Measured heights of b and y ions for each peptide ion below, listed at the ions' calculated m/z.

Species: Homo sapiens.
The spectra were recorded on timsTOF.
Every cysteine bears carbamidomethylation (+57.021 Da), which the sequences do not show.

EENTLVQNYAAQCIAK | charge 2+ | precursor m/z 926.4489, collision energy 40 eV
373.14:100(b(3)) 474.18:66(b(4)) 491.26:69(y(4)) 587.27:69(b(5)) 619.32:47(y(5)) 686.34:76(b(6)) 690.36:79(y(6)) 761.40:47(y(7)) 814.39:53(b(7)) 924.46:38(y(8))
928.44:68(b(8)) 1038.50:58(y(9)) 1091.50:40(b(9)) 1162.54:38(b(10)) 1166.56:25(y(10)) 1233.57:33(b(11)) 1265.63:55(y(11)) 1361.63:30(b(12)) 1378.71:50(y(12)) 1479.76:24(y(13))

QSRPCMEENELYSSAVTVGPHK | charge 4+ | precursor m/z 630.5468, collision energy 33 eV
216.10:74(b(2)) 284.17:21(y(2)) 319.68:46(y(6) 2+) 372.20:46(b(3)) 381.22:44(y(3)) 438.25:45(y(4)) 445.19:100(b(7) 2+) 469.25:37(b(4)) 491.77:50(y(10) 2+) 509.71:76(b(8) 2+)
537.31:33(y(5)) 566.73:43(b(9) 2+) 573.30:57(y(11) 2+) 629.28:31(b(5)) 631.25:57(b(10) 2+) 638.36:44(y(6)) 687.79:46(b(11) 2+) 737.43:55(y(7)) 751.39:40(y(14) 2+) 760.32:35(b(6))
808.47:29(y(8)) 889.37:17(b(7)) 895.50:19(y(9)) 982.53:17(y(10)) 1018.41:19(b(8)) 1145.59:52(y(11)) 1501.76:22(y(14))

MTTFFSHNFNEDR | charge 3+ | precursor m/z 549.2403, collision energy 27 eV
290.15:48(y(2)) 419.19:56(y(3)) 466.20:100(y(7) 2+) 533.23:30(y(4)) 583.25:34(y(9) 2+) 656.79:53(y(10) 2+) 680.30:31(y(5)) 707.31:66(y(11) 2+) 757.84:68(y(12) 2+) 794.34:54(y(6))
931.40:34(y(7)) 1018.43:17(y(8))

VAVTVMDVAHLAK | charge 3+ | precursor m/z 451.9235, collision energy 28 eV
371.23:59(b(4)) 442.74:29(y(8) 2+) 468.29:43(y(4)) 539.33:39(y(5)) 601.34:70(b(6)) 638.40:34(y(6)) 753.43:100(y(7)) 884.47:62(y(8)) 886.47:17(b(9))

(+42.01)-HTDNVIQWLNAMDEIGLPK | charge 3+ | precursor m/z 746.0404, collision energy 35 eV
244.17:55(y(2)) 361.68:100(b(6) 2+) 396.15:28(b(3)) 414.27:65(y(4)) 425.71:77(b(7) 2+) 510.19:34(b(4)) 518.75:64(b(8) 2+) 527.36:59(y(5)) 575.29:45(b(9) 2+) 600.82:79(y(11) 2+)
609.26:93(b(5)) 656.40:56(y(6)) 667.83:96(b(11) 2+) 722.35:44(b(6)) 757.89:42(y(13) 2+) 771.42:47(y(7)) 850.41:58(b(7)) 855.38:70(b(14) 2+) 902.47:89(y(8)) 911.93:87(b(15) 2+)
940.44:30(b(16) 2+) 973.50:40(y(9)) 1036.48:72(b(8)) 1087.55:68(y(10)) 1149.57:23(b(9)) 1200.63:28(y(11)) 1263.61:34(b(10)) 1386.71:16(y(12))

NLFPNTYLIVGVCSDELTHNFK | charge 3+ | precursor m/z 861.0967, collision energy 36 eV
228.13:73(b(2)) 375.20:66(b(3)) 502.25:24(y(8) 2+) 703.82:70(y(12) 2+) 759.41:39(y(6)) 809.90:44(y(14) 2+) 866.44:49(y(15) 2+) 1055.52:63(y(18) 2+) 1090.52:41(y(9)) 1104.04:100(y(19) 2+)
1177.58:64(y(20) 2+) 1218.09:49(b(21) 2+) 1406.64:59(y(12))

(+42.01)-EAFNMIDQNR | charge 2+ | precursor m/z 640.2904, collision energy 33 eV
390.17:92(b(3)) 417.22:79(y(3)) 504.21:82(b(4)) 532.25:52(y(4)) 635.25:56(b(5)) 645.33:100(y(5)) 748.33:43(b(6)) 776.37:50(y(6)) 890.41:93(y(7)) 1037.48:45(y(8))
1108.52:32(y(9))